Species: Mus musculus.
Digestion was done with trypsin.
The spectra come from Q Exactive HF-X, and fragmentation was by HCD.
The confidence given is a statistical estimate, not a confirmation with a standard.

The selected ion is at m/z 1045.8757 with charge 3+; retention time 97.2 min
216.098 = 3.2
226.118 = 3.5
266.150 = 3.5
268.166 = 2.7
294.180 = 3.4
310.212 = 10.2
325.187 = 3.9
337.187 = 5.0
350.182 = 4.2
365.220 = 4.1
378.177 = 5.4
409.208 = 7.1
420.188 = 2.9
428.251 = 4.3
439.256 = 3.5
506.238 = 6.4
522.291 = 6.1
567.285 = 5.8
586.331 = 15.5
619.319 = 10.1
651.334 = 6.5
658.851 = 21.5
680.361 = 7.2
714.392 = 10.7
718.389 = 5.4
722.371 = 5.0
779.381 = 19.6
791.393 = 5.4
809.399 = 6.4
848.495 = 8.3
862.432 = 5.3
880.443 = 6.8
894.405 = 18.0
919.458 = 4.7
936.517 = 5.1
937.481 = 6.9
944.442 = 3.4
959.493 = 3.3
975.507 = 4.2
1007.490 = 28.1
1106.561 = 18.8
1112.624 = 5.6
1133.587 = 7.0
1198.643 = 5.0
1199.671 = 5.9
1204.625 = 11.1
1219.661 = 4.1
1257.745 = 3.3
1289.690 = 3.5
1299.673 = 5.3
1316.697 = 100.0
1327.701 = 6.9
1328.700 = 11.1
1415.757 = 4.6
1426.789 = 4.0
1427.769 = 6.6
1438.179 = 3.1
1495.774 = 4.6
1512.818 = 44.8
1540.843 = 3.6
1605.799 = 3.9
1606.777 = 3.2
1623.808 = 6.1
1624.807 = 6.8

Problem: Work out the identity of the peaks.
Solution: 779.381 y7 | 894.405 y8 +D | 1007.490 y9 +L | 1106.561 y10 +V | 1219.661 y11 +L | 1316.697 y12 +P | 658.851 y12^2 | 1415.757 y13 +V | 1512.818 y14 +P | 567.285 b6 | 680.361 b7 +L | 809.399 b8 +E | 880.443 b9 +A | 1133.587 b12 +GPV | 1204.625 b13 +A | 1623.808 b17 | 1299.673 y12-NH3 | 1495.774 y14-NH3 | 791.393 b8-H2O | 862.432 b9-H2O | 919.458 b10-H2O | 1605.799 b17-H2O | 1606.777 b17-NH3 | 216.098 int SQ | 226.118 int QP | 268.166 int PVA | 294.180 int PVP | 310.212 int PVL | 325.187 int QPV | 409.208 int PDPV | 420.188 int FGSQ | 439.256 int PVLE | 522.291 int PDPVL | 651.334 int PDPVLE | 1624.807 b17+i

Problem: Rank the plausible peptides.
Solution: SAPDPVLEAGPVAFGSQPVPLVLDNGSFQAR (prob. 99%)

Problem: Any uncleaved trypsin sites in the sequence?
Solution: None were missed.

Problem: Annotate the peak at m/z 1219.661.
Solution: The peak at m/z 1219.661 is assigned to y11, which represents the last 11 residues (LVLDNGSFQAR), charge 1+.